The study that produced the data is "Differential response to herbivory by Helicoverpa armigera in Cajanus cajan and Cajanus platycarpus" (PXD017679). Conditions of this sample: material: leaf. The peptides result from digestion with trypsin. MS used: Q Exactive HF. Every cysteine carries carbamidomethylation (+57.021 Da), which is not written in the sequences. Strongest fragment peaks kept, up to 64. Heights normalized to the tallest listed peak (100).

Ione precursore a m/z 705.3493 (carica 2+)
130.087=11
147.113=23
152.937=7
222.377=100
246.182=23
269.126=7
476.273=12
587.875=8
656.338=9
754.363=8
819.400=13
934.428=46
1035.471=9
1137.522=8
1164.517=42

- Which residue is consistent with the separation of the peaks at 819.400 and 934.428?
  The separation is 115.028, consistent with asparagine (N) with deamidation at residue mass 115.027.

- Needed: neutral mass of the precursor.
  The neutral mass is 1408.684 Da, from (m/z − 1.00728) × 2.

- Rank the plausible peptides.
    ERIEQYN(deam)TEVK: 0.99

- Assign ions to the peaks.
  b_7 at 934.428 | b_9 at 1164.517 | y_1 at 147.113 | y_2 at 246.182 | b_6 at 819.400 | y_4 at 476.273 | y_1-NH3 at 130.087 | b_5 at 656.338 | b_8 at 1035.471 | y_6 at 754.363 | b_2-NH3 at 269.126

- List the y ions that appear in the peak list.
  y1, y2, y4 and y6.